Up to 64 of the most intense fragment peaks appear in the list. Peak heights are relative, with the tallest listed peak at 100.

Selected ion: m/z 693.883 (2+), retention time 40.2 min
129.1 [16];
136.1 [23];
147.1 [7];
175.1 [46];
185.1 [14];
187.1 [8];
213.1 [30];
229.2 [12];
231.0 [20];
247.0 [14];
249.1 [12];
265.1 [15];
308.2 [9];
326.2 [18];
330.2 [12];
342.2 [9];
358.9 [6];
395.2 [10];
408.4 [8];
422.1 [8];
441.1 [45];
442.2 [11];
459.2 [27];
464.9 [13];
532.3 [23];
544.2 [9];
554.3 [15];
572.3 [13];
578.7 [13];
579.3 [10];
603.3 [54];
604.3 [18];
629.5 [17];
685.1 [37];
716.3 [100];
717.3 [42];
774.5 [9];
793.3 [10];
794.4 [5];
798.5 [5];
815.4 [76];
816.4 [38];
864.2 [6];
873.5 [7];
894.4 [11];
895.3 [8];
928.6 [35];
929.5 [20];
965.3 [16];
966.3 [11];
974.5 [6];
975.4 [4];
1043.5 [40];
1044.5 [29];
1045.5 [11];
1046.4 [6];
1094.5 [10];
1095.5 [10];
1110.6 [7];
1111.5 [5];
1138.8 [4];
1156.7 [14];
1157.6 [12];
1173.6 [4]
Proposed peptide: ETLDIVLANKDR - 50% or ETLDLVLANKDR - 50%
Leucine and isoleucine cannot be told apart here.
Observed mass: 1385.751 Da
Ions assigned for the leading candidate: 175.1: y1+ +R; 532.3: y4+ +NKD; 603.3: y5+ +A; 716.3: y6+ +L; 358.9: y6++; 815.4: y7+ +V; 408.4: y7++; 928.6: y8+ +I; 464.9: y8++; 1043.5: y9+ +D; 1156.7: y10+ +L; 579.3: y10++; 629.5: y11++ +T; 231.0: b2+ +ET; 459.2: b4+ +LD; 572.3: b5+ +I; 798.5: y7-NH3+; 213.1: b2-H2O+; 326.2: b3-H2O+; 441.1: b4-H2O+; 554.3: b5-H2O+; 544.2: a5+; 685.1: precursor-H2O++; 442.2: b4-H2O+ 13C; 604.3: y5+ 13C; 717.3: y6+ 13C; 816.4: y7+ 13C; 929.5: y8+ 13C; 1044.5: y9+ 13C; 1157.6: y10+ 13C

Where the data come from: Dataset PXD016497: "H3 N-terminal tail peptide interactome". Sample: Xenopus laevis. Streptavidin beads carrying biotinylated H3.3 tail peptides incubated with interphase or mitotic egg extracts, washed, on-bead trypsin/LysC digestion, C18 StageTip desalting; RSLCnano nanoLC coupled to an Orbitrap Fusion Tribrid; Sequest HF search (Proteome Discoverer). Experimental condition: material: egg extract; extract: biotinylated H3.3 N-terminal tail peptide pull-down, streptavidin beads. Peptides were produced with trypsin as the protease. Fragmentation by HCD. The fragment scans are low resolution (about ±0.5 m/z).